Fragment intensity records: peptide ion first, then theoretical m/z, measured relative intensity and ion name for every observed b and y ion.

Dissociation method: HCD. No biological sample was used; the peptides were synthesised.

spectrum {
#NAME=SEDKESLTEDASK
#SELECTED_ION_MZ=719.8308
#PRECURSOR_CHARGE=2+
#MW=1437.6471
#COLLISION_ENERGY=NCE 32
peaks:
{147.113, 37} y1
{217.082, 47} b2
{234.145, 57} y2
{305.182, 50} y3
{332.109, 20} b3
{420.209, 37} y4
{460.204, 20} b4
{549.251, 13} y5
{554.280, 47} y10^2+
{589.246, 33} b5
{611.794, 67} y11^2+
{650.299, 47} y6
{676.278, 13} b6
{763.383, 23} y7
{789.362, 10} b7
{850.415, 100} y8
{979.458, 80} y9
{1107.553, 13} y10
{1134.480, 17} b10
{1205.517, 17} b11
{1222.580, 33} y11
}

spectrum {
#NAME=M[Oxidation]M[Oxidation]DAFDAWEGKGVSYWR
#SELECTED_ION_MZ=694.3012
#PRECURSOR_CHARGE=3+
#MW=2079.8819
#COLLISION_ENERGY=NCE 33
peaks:
{175.119, 44} y1
{295.078, 18} b2
{410.105, 8} b3
{448.243, 6} y7^2+
{476.754, 9} y8^2+
{481.142, 6} b4
{524.262, 15} y3
{541.275, 5} y9^2+
{611.294, 43} y4
{634.315, 22} y10^2+
{669.833, 39} y11^2+
{710.362, 21} y5
{727.347, 40} y12^2+
{767.383, 100} y6
{800.881, 36} y13^2+
{836.399, 37} y14^2+
{893.913, 42} y15^2+
{895.478, 19} y7
{952.500, 65} y8
{1081.542, 41} y9
{1267.622, 8} y10
{1453.686, 5} y12
}

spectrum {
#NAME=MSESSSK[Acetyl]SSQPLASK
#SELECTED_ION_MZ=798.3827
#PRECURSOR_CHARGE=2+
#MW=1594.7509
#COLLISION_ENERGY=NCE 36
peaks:
{147.113, 9} y1
{219.080, 15} b2
{234.145, 28} y2
{305.182, 33} y3
{348.122, 6} b3
{418.266, 6} y4
{435.154, 3} b4
{515.319, 100} y5
{643.377, 3} y6
{730.409, 15} y7
{817.441, 33} y8
{987.547, 10} y9
{1074.579, 13} y10
{1161.611, 10} y11
{1248.643, 8} y12
{1377.686, 1} y13
}

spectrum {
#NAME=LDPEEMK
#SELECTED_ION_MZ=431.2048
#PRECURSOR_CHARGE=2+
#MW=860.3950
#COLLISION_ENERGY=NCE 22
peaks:
{147.113, 2} y1
{229.118, 52} b2
{278.153, 3} y2
{317.149, 84} y5^2+
{374.663, 3} y6^2+
{407.196, 2} y3
{536.238, 2} y4
{633.291, 100} y5
{748.318, 11} y6
}

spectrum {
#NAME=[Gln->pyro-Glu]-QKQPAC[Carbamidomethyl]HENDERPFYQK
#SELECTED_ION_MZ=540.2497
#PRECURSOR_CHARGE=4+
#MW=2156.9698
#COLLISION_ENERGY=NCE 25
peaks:
{147.113, 13} y1
{240.134, 21} b2
{323.171, 2} y7^3+
{368.193, 18} b3
{417.190, 3} b7^2+
{419.732, 2} y6^2+
{465.246, 1} b4
{481.711, 3} b8^2+
{484.253, 100} y7^2+
{488.229, 4} y11^3+
{492.881, 4} b12^3+
{538.733, 1} b9^2+
{541.572, 5} y12^3+
{541.767, 1} y8^2+
{565.251, 9} y13^3+
{574.255, 3} b14^3+
{596.246, 69} b10^2+
{597.602, 97} y14^3+
{598.788, 8} y9^2+
{628.609, 6} b15^3+
{640.288, 6} y15^3+
{663.310, 6} y10^2+
{671.295, 6} b16^3+
{682.356, 2} y5
{696.313, 2} b6
{731.839, 5} y11^2+
{811.854, 2} y12^2+
{860.878, 1} b14^2+
{942.410, 2} b15^2+
}